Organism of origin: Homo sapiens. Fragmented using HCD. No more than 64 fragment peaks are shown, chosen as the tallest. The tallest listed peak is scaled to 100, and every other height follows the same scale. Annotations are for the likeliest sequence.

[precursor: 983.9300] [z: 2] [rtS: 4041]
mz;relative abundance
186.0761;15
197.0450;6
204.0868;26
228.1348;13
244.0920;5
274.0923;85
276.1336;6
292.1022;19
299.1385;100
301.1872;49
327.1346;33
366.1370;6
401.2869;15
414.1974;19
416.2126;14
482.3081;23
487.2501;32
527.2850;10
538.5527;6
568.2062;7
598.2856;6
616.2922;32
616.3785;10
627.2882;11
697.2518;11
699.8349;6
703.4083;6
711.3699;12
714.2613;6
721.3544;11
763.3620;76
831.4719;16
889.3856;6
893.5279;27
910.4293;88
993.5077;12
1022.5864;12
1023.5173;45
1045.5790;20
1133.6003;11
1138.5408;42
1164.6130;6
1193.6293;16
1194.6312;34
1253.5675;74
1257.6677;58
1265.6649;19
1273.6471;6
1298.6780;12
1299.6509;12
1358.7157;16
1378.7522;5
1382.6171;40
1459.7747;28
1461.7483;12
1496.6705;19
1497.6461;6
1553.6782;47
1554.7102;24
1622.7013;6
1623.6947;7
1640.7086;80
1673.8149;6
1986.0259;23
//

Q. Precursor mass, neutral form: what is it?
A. 1965.845 Da, i.e. (m/z − 1.00728) × 2.

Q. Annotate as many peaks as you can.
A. 301.1872 [y3 +GPK], 416.2126 [y4 +D], 487.2501 [y5 +A], 616.2922 [y6 +E], 763.3620 [y7 +F], 910.4293 [y8 +F], 1023.5173 [y9 +L], 1138.5408 [y10 +D], 1253.5675 [y11 +D], 627.2882 [y11²⁺], 1382.6171 [y12 +E], 1553.6782 [y14 +GN], 1640.7086 [y15 +S], 327.1346 [b2 +YY], 598.2856 [y6-H2O], 1622.7013 [y15-H2O], 1623.6947 [y15-NH3], 568.2062 [b5-NH3], 697.2518 [b6-NH3], 299.1385 [a2], 244.0920 [int. NE]

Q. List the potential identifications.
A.
1. YYSGNEDDLFFEADGPK, secure, 99%

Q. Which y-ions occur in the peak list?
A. y3, y4, y5, y6, y7, y8, y9, y10, y11, y12, y14 and y15.

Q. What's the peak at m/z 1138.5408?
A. The ion at m/z 1138.5408 is y10, corresponding to the last 10 residues (DLFFEADGPK), charge 1+.

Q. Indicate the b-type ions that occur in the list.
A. b2.